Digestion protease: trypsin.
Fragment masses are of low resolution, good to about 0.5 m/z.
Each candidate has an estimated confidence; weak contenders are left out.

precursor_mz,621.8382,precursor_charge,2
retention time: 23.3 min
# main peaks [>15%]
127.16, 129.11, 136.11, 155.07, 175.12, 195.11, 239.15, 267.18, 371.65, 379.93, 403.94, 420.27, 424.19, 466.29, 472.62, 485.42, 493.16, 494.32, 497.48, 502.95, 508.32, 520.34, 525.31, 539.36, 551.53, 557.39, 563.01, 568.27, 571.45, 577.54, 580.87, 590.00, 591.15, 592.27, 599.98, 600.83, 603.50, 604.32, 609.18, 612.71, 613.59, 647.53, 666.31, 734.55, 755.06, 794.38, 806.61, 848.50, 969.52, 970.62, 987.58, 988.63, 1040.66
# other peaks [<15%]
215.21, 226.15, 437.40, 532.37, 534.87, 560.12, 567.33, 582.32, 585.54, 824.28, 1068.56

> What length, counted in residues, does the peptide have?
Length: 10 residues.

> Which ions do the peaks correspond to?
175.12: y1, 848.50: y7, 987.58: y8-NH3, 239.15: b2, 502.95: y8++, 806.61: b7, 734.55: y6, 571.45: y9++, 136.11: imm. Y, 647.53: y5, 969.52: b8, 420.27: y3-NH3, 988.63: y8-NH3 M+1, 532.37: y4-H2O, 437.40: y3, 1068.56: b9

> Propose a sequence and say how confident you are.
THRNSPLYVR
How sure: 99%

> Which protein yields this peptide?
Peroxisome proliferator-activated receptor gamma coactivator 1-alpha (Ppargc1a, O70343), residues 611 to 620.

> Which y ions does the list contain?
y1, y3, y5, y6, y7, y8 and y9.